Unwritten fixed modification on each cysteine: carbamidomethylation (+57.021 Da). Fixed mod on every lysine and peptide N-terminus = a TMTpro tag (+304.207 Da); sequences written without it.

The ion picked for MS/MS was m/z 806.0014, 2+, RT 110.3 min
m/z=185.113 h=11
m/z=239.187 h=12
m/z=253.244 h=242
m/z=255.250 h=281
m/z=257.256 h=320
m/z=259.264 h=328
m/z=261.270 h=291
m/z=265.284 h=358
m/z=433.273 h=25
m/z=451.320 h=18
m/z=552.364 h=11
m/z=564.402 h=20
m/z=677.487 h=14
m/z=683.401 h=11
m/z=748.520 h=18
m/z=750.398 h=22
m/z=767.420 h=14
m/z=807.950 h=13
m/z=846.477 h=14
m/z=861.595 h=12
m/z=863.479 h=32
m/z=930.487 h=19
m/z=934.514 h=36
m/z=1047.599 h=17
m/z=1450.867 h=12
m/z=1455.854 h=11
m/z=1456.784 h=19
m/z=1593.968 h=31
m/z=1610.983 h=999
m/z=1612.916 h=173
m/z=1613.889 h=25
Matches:
#1 QSTELALLK (0.90)
PTMs: only the fixed ones; Molecular formula: C60[13C]14H129N13[15N]4O21; Calculated mass: 1609.9900 Da; Matched intensity: 6%; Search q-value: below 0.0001; Source protein: Ribosome-binding protein 1 (Rrbp1, A0A9J7G5G5); Measured neutral mass: 1609.988 Da; Stretches of unproven order: S2-E4
Labelled peaks: b6 = 934.514 | b5 = 863.479 | b1 = 433.273 | b4 = 750.398 | y2 = 564.402 | y4 = 748.520 | y1 = 451.320 | b7 = 1047.599 | y3 = 677.487

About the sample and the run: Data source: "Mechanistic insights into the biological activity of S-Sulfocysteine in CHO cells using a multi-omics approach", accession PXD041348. The sample originates from Cricetulus griseus. Protein digestion was performed with trypsin. Instrument of acquisition: timsTOF Pro.